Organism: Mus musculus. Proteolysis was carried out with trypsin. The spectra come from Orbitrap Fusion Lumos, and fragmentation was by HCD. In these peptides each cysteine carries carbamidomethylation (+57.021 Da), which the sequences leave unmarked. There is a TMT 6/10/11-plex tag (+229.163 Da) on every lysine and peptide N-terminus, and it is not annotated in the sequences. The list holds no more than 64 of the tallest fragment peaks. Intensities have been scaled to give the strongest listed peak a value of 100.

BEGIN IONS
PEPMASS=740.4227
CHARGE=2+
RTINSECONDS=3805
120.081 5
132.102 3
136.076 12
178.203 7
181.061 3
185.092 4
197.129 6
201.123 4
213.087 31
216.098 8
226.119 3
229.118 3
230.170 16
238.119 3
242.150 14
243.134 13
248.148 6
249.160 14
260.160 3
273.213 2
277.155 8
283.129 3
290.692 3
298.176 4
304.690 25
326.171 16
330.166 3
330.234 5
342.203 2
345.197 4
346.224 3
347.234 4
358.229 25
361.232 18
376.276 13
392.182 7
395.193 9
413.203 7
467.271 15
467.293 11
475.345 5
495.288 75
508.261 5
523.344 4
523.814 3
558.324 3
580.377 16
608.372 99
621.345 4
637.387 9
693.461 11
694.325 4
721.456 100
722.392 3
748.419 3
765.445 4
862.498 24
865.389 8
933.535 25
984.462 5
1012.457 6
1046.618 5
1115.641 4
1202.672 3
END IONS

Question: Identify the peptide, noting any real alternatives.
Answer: QHLLPDLSSQL
Confidence: secure

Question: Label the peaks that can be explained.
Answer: 132.10 [y1]; 260.16 [y2]; 358.23 [b1]; 495.29 [b2]; 608.37 [b3]; 721.46 [b4]; 933.54 [b6]; 467.27 [b6^2+]; 1046.62 [b7]; 523.81 [b7^2+]; 242.15 [y2-H2O]; 243.13 [y2-NH3]; 330.17 [y3-NH3]; 1115.64 [b8-H2O]; 558.32 [b8-H2O^2+]; 1202.67 [b9-H2O]; 330.23 [a1]; 467.29 [a2]; 580.38 [a3]; 693.46 [a4]; 185.09 [int PD-CO]; 201.12 [int LS]; 213.09 [int PD]; 216.10 [int SQ]; 229.12 [int DL]; 326.17 [int LPD]; 413.20 [int PDLS]; 230.17 [cleaved tag]

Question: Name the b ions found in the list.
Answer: b1, b2, b3, b4, b6 and b7.

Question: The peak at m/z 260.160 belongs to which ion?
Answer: The peak at m/z 260.160 belongs to y2, i.e. the last 2 residues (QL), charge 1+.

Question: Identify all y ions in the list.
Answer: y1 and y2.